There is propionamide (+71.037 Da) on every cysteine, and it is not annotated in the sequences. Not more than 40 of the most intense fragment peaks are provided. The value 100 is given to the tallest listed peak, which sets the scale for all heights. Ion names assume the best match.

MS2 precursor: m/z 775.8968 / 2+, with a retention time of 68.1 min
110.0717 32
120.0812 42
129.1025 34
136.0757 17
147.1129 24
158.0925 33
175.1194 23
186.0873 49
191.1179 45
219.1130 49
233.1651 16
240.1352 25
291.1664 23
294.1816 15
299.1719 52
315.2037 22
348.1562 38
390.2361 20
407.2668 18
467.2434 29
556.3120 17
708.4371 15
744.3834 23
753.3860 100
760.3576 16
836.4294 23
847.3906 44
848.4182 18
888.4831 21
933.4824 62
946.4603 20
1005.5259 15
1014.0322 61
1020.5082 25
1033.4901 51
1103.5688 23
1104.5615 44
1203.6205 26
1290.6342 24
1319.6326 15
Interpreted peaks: 120.0812 (immonium F) | 158.0925 (y1-NH3) | 175.1194 (y1) | 233.1651 (a2) | 760.3576 (y7) | 847.3906 (y8) | 946.4603 (y9) | 1033.4901 (y10) | 1290.6342 (y13)
Candidate sequences:
- LFSGLSVSSEGPSQR, probability 90%
PTMs: none
Backbone bonds with an ion: 6 of 14
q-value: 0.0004
Protein match: Disks large-associated protein 5 (DLGAP5, Q15398)
Taxon: Homo sapiens
Order not shown by the fragments: L1-F2, S3-L5, S9-Q14

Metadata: Biological source: Homo sapiens. Conditions of this sample: material: anti-Flag immunoprecipitate from whole-cell lysate; extract: Flag affinity pull-down, SDS-PAGE gel bands. Proteolytic enzyme: trypsin. MS/MS on Q Exactive HF, fragmentation by HCD.